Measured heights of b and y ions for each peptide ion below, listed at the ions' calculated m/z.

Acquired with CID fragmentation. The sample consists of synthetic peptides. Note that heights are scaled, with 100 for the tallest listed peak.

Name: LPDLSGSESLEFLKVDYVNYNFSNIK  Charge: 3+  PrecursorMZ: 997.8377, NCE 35
326.171 7 b3
374.240 3 y3
439.255 3 b4
461.272 5 y4
500.248 1 y8 2+
526.287 5 b5
583.309 1 b6
608.340 7 y5
631.314 2 y10 2+
670.341 3 b7
688.828 1 y11 2+
722.383 14 y6
738.362 3 y12 2+
799.383 8 b8
802.409 16 y13 2+
808.432 10 b15 2+
858.951 10 y14 2+
865.946 19 b16 2+
885.446 18 y7
886.415 13 b9
932.486 20 y15 2+
947.478 6 b17 2+
999.489 1 y8
1053.549 12 y17 2+
1097.065 25 y18 2+
1098.558 28 y9
1128.542 10 b11
1135.565 8 b20 2+
1161.586 15 y19 2+
1192.586 6 b21 2+
1205.102 18 y20 2+
1233.613 56 y21 2+
1261.621 32 y10
1266.121 3 b22 2+
1275.610 17 b12
1277.129 100 y22 2+
1309.637 6 b23 2+
1333.671 24 y23 2+
1366.658 4 b24 2+
1376.648 34 y11
1388.694 17 b13
1391.185 22 y24 2+
1439.711 10 y25 2+
1475.717 24 y12
1516.789 5 b14
1603.812 6 y13
1615.858 2 b15
1730.885 2 b16
1863.964 2 y15
1993.016 1 b18

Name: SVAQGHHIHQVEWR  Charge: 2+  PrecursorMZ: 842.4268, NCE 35
258.145 1 b3
361.198 77 y2
386.203 3 b4
415.717 3 b8 2+
443.225 3 b5
484.246 1 b9 2+
490.241 17 y3
548.276 3 b10 2+
552.789 14 y8 2+
580.284 21 b6
589.309 27 y4
597.810 4 b11 2+
621.318 17 y9 2+
649.829 26 y10 2+
662.331 3 b12 2+
717.343 81 b7
749.377 54 y12 2+
755.371 5 b13 2+
798.911 10 y13 2+
830.427 50 b8
854.427 100 y6
967.486 92 b9
1095.544 19 b10
1104.570 69 y8
1194.613 22 b11
1241.629 15 y9
1298.650 13 y10
1323.655 60 b12
1426.709 1 y11
1497.746 1 y12
1509.735 8 b13

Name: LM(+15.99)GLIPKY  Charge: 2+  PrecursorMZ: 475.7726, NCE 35
182.081 9 y1
261.127 15 b2
310.176 6 y2
318.148 8 b3
345.713 2 y6 2+
385.236 7 b7 2+
407.229 100 y3
419.231 8 y7 2+
431.232 26 b4
520.313 18 y4
544.316 57 b5
633.397 3 y5
641.369 6 b6
690.419 66 y6
769.464 9 b7
837.454 5 y7

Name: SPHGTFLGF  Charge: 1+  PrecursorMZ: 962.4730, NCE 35
627.289 4 b6
641.329 2 y6
740.373 13 b7
778.388 100 y7
797.394 9 b8

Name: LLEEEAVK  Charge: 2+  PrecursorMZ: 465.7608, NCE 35
227.175 25 b2
356.218 3 b3
409.219 2 y7 2+
446.261 2 y4
575.304 9 y5
685.340 1 b6
704.346 100 y6
784.409 4 b7
817.430 7 y7

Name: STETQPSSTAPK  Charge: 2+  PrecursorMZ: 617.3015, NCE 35
189.087 1 b2
244.166 5 y2
315.203 3 y3
318.130 3 b3
416.250 2 y4
419.177 9 b4
503.282 3 y5
523.262 12 y10 2+
547.236 28 b5
573.786 2 y11 2+
590.314 5 y6
687.367 100 y7
731.321 2 b7
815.426 20 y8
818.353 1 b8
916.473 16 y9
919.400 1 b9
990.437 9 b10
1045.516 5 y10

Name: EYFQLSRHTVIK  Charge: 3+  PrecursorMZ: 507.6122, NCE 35
260.197 5 y2
293.113 2 b2
299.190 2 y5 2+
359.265 5 y3
377.240 5 y6 2+
420.756 60 y7 2+
460.313 9 y4
477.298 100 y8 2+
541.327 47 y9 2+
597.372 16 y5
614.862 86 y10 2+
687.862 37 b11 2+
696.393 5 y11 2+

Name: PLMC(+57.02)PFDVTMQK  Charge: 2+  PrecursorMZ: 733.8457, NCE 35
211.144 4 b2
275.171 3 y2
342.185 7 b3
406.212 5 y3
483.242 1 y8 2+
502.215 20 b4
507.260 13 y4
563.257 8 y9 2+
599.268 8 b5
606.328 17 y5
628.777 6 y10 2+
685.319 4 y11 2+
721.355 5 y6
746.336 2 b6
861.363 16 b7
868.423 3 y7
960.432 7 b8
965.476 100 y8
1061.479 5 b9
1125.507 42 y9
1192.520 4 b10
1256.547 41 y10
1320.578 4 b11
1369.631 3 y11

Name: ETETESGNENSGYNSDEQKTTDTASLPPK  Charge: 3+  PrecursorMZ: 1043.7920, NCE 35
341.218 14 y3
357.213 1 y7 2+
360.140 2 b3
414.727 2 y8 2+
454.302 3 y4
461.188 2 b4
541.334 6 y5
579.822 6 y11 2+
590.230 5 b5
612.372 2 y6
643.851 3 y12 2+
677.262 2 b6
708.372 6 y13 2+
713.419 13 y7
734.284 4 b7
765.886 7 y14 2+
809.402 25 y15 2+
828.446 5 y8
848.327 4 b8
866.423 42 y16 2+
929.494 9 y9
947.955 7 y17 2+
976.466 38 y18 2+
977.369 13 b9
1019.982 43 y19 2+
1030.542 9 y10
1077.003 15 y20 2+
1091.412 3 b10
1100.941 3 b20 2+
1141.525 21 y21 2+
1151.465 1 b21 2+
1158.636 2 y11
1178.444 3 b11
1198.546 20 y22 2+
1208.978 5 b22 2+
1227.057 51 y23 2+
1235.466 1 b12
1270.573 100 y24 2+
1286.695 2 y12
1295.021 3 b24 2+
1335.094 24 y25 2+
1338.537 2 b25 2+
1385.618 27 y26 2+
1395.079 11 b26 2+
1398.529 2 b13
1415.738 3 y13
1450.139 8 y27 2+
1512.572 1 b14
1617.797 2 y15
1843.674 1 b17

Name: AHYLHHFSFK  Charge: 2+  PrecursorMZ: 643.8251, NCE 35
209.103 31 b2
294.181 6 y2
311.658 1 b5 2+
372.167 54 b3
380.188 2 b6 2+
381.213 16 y3
401.703 8 y6 2+
453.722 6 b7 2+
458.245 1 y7 2+
485.251 17 b4
497.238 9 b8 2+
528.282 43 y4
539.777 15 y8 2+
570.772 17 b9 2+
608.307 39 y9 2+
622.310 26 b5
665.341 34 y5
759.369 24 b6
802.399 59 y6
906.437 24 b7
915.484 54 y7
993.469 10 b8
1078.547 100 y8
1140.537 10 b9